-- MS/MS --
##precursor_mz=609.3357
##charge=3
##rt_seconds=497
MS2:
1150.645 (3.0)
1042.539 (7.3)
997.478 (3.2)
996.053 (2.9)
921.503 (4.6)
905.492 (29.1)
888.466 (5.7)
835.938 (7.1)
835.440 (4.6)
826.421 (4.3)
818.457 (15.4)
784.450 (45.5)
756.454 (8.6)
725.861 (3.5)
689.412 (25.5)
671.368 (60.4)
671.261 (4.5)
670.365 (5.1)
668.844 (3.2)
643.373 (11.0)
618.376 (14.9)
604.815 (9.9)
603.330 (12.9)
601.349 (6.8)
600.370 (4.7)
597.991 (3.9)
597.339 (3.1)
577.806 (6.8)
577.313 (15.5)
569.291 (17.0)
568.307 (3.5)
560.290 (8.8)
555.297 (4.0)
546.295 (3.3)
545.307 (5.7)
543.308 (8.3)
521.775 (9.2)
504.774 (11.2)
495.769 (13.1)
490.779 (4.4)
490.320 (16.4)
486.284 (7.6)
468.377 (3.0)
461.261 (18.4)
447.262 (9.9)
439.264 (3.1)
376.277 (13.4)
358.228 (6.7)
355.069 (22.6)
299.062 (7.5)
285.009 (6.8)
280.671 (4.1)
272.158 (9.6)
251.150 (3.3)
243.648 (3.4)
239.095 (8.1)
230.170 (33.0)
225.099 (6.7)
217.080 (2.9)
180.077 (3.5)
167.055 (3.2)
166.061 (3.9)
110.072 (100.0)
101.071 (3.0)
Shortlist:
#1 [TMT6plex]-QQGQIHSEAQNK[TMT6plex] (0.99)
Theoretical neutral mass: 1824.9848 Da
Precursor mass error: +0.3 ppm
Share of listed intensity explained: 76%
Bonds covered: 11 of 11
Residues the ladder does not order: none
Explained peaks:
110.072,immonium H
671.368,b4
784.450,b5
230.170,whole tag
905.492,y6
689.412,y4
461.261,b6²⁺
569.291,b8²⁺
490.320,y2
818.457,y5
618.376,y3
376.277,y1
495.769,b7-H2O²⁺
603.330,prec-H2O³⁺
504.774,b7²⁺
643.373,a4
604.815,b9²⁺
521.775,y7²⁺
560.290,b8-H2O²⁺
756.454,a5
543.308,b3
486.284,b2
1042.539,y7
601.349,y3-NH3
225.099,internal-HS
358.228,b1
888.466,y6-NH3
600.370,y3-H2O
921.503,b6
725.861,b11²⁺
251.150,internal-IH
668.844,b10²⁺
101.071,immonium Q
217.080,internal-SE

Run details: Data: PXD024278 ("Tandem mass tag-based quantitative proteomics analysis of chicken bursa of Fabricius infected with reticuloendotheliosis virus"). The sample derives from Gallus gallus. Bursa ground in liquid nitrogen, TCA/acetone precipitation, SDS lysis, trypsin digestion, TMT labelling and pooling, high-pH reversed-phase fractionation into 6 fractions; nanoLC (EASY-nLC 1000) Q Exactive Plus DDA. Experimental condition: strain: specific-pathogen-free chicken; material: bursa of Fabricius; fraction: 8. The digest was prepared with trypsin. Fragment spectra were generated by HCD and measured on Q Exactive Plus.